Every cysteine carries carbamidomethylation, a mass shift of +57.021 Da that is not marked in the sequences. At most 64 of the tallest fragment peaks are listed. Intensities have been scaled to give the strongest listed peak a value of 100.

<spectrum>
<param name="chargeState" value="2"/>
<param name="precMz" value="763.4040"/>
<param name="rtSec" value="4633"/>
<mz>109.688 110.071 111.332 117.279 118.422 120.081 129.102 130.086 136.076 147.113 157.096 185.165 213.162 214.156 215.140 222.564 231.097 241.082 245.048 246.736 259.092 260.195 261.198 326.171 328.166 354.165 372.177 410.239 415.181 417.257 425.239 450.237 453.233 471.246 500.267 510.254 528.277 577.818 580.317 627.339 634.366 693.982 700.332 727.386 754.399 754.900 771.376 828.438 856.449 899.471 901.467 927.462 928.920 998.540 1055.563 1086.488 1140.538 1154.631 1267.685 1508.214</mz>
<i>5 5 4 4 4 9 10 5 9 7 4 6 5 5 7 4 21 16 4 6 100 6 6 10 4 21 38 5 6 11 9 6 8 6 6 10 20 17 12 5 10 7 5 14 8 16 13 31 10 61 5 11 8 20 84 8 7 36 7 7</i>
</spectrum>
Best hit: EEIVGVATFYNRK (near certain, 99%)
Modified residues: none
Theoretical neutral mass: 1524.7936 Da
Error: -0.1 ppm
Bond coverage: 10 of 12
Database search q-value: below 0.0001
Neutral mass: 1524.793 Da
Order taken from the database: N11-R12
Fragment ions:
259.09 b2
1055.56 y9
899.47 y7
372.18 b3
1154.63 y10
828.44 y6
231.10 a2
354.17 b3-H2O
528.28 b5
998.54 y8
577.82 y10++
754.90 precursor-NH3++
241.08 b2-H2O
727.39 y5
580.32 y4
417.26 y3
634.37 y11++
129.10 y1-H2O
510.25 b5-H2O
136.08 imm. Y
120.08 imm. F
754.40 precursor-H2O++
453.23 b4-H2O
147.11 y1
185.17 IV-CO internal
471.25 b4
450.24 y7++
130.09 y1-NH3
627.34 b6
213.16 IV internal
157.10 VG internal

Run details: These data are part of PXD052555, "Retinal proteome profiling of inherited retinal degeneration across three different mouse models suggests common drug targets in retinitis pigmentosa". The biological material was derived from Mus musculus. Frozen retinas ground in liquid nitrogen, lysed in SDC buffer, reduced with TCEP, alkylated with chloroacetamide, digested with Lys-C and trypsin, desalted on C18; label-free DDA LC-MS/MS on Q Exactive, MaxQuant/MaxLFQ quantification. Conditions of this sample: material: retina; genotype: wild type; health: healthy; time: postnatal day 38; setting: dark rearing to postnatal day 28, then cyclic light rearing for 9 days; sex: female. The digesting enzyme was trypsin. Acquired on Q Exactive with HCD.